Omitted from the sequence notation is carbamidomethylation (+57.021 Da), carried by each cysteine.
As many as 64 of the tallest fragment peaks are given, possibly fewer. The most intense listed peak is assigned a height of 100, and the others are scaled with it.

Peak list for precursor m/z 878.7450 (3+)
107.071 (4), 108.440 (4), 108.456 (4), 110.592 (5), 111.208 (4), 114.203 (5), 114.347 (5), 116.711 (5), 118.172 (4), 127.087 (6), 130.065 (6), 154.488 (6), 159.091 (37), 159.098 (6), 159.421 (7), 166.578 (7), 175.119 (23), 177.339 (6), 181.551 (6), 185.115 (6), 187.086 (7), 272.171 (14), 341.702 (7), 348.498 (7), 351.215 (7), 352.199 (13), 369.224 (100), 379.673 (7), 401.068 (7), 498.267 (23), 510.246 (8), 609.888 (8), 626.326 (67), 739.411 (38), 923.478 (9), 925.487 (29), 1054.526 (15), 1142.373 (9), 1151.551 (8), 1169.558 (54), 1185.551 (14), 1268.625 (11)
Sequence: WTDKVM(ox)ELMDTVDEWIQEPPR
Match confidence: 0.85
Could also be: WTDKVMELM(ox)DTVDEWIQEPPR (confidence 0.15)
Same sequence; the site is what is uncertain.
Modified residues: oxidation on M6; Share of listed intensity explained: 73%; Backbone bonds with an ion: 11 of 20; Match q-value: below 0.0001; Residues whose order the peaks leave open: W1-L8, M9-T11
Assignments under the best match:
- y1 +R, 175.119
- y2 +P, 272.171
- y3 +P, 369.224
- y3(2+), 185.115
- y4 +E, 498.267
- y5 +Q, 626.326
- y6 +I, 739.411
- y7 +W, 925.487
- y8 +E, 1054.526
- y9 +D, 1169.558
- y10 +V, 1268.625
- b8(2+), 510.246
- y3-18, 351.215
- y3-17, 352.199
- y9-18, 1151.551
- W immonium, 159.091

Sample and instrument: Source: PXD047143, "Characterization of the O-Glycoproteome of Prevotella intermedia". The sample analysed here came from Prevotella intermedia ATCC 25611 = DSM 20706. The proteins underwent trypsin digestion. Spectra from Orbitrap Fusion Lumos.